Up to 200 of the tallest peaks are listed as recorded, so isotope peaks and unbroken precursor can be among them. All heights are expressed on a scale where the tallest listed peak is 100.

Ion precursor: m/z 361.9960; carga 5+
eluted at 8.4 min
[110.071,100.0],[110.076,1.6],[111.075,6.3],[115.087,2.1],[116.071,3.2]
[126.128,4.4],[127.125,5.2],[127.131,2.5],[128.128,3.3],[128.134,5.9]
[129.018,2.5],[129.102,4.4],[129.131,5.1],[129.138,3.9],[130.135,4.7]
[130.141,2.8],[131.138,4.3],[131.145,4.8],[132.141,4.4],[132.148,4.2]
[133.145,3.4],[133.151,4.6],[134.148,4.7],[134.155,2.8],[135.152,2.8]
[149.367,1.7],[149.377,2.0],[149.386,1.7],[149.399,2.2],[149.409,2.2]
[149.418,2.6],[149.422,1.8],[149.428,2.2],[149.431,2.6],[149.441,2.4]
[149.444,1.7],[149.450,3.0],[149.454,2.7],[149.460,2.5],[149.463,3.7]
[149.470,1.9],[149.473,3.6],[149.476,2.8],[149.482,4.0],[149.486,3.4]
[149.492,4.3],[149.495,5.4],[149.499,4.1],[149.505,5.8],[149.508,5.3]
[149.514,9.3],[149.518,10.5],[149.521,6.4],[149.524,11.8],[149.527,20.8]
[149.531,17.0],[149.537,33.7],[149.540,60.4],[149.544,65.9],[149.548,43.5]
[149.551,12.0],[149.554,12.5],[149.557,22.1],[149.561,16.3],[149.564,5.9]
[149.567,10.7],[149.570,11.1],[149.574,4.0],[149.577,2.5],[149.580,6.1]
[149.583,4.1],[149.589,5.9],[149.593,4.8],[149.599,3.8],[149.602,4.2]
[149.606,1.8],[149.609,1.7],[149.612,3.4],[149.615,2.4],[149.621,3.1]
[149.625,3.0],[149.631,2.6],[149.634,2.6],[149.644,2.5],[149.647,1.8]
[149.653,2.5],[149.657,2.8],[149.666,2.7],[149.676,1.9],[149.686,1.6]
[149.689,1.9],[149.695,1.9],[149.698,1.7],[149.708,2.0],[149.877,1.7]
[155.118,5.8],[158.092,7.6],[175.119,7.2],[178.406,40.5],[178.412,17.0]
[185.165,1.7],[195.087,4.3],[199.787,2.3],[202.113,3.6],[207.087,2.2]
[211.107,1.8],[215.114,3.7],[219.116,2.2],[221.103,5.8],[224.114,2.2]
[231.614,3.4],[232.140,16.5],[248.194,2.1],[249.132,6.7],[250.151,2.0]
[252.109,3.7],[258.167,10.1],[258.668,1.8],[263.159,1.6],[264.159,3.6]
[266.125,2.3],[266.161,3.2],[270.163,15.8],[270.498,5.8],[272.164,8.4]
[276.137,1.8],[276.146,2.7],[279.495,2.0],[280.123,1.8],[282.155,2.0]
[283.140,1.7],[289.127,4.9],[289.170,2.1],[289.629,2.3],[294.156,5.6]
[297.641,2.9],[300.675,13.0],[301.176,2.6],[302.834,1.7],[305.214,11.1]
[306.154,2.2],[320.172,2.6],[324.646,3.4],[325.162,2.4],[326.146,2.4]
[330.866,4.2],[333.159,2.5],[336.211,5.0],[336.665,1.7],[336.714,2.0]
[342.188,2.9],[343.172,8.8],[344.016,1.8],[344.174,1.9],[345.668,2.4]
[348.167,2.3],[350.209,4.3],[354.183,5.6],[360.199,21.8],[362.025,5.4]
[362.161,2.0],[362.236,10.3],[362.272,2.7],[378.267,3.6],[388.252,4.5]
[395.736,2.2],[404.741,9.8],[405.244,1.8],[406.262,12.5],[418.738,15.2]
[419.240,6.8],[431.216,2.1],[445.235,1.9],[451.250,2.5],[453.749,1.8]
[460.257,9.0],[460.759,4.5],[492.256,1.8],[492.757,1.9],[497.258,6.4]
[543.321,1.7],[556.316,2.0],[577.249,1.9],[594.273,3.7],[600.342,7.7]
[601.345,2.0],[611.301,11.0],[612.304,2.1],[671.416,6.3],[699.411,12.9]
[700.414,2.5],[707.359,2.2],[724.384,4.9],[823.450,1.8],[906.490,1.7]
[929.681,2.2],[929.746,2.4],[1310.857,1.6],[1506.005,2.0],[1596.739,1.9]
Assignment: [+304.2071]-THGVHM[+15.9949]VLNHQGR, almost certain
Modifications: a TMTpro tag on the N-terminus and oxidation on M6 | Elemental formula: C70[13C]7H125N25[15N]2O21S | Calculated mass: 1804.9440 Da | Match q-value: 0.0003 | Protein: Epithelial splicing regulatory protein 1 (ESRP1, Q6NXG1) | Precursor neutral mass: 1804.944 Da
Ions assigned: 175.119: y1 | 232.140: y2 | 360.199: y3 | 497.258: y4 | 249.132: y4^2 | 611.301: y5 | 306.154: y5^2 | 724.384: y6 | 823.450: y7 | 406.262: b1 | 543.321: b2 | 272.164: b2^2 | 600.342: b3 | 300.675: b3^2 | 699.411: b4 | 350.209: b4^2 | 418.738: b5^2 | 279.495: b5^3 | 492.256: b6^2 | 158.092: y1-17 | 215.114: y2-17 | 342.188: y3-18 | 343.172: y3-17 | 594.273: y5-17 | 297.641: y5-17^2 | 707.359: y6-17 | 354.183: y6-17^2 | 906.490: y8-64 | 263.159: b2-18^2 | 378.267: a1 | 671.416: a4 | 294.156: HGV internal | 431.216: HGVH internal | 110.071: imm(H) | 305.214: whole tag | 126.128: tag reporter | 127.125: tag reporter | 127.131: tag reporter | 128.128: tag reporter | 128.134: tag reporter | 129.131: tag reporter | 129.138: tag reporter | 130.135: tag reporter | 130.141: tag reporter | 131.138: tag reporter | 131.145: tag reporter | 132.141: tag reporter | 132.148: tag reporter | 133.145: tag reporter | 133.151: tag reporter | 134.148: tag reporter | 134.155: tag reporter | 135.152: tag reporter | 111.075: imm(H) 13C | 301.176: b3^2 13C | 344.174: y3-17 13C | 419.240: b5^2 13C | 492.757: b6^2 13C | 601.345: b3 13C | 612.304: y5 13C | 700.414: b4 13C

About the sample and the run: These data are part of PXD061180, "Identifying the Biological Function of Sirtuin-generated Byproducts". Source species: Homo sapiens. Experimental condition: strain: HCT116; material: cell lysate; extract: soluble fraction after 48-58 °C heat gradient; multiplexed treatments: water control, O-acetyl-ADP-ribose, ADP-ribose, nicotinamide, NAD, AMP (1 mM each). enzyme=trypsin. Fragmentation by HCD; spectra measured on Orbitrap Fusion Lumos.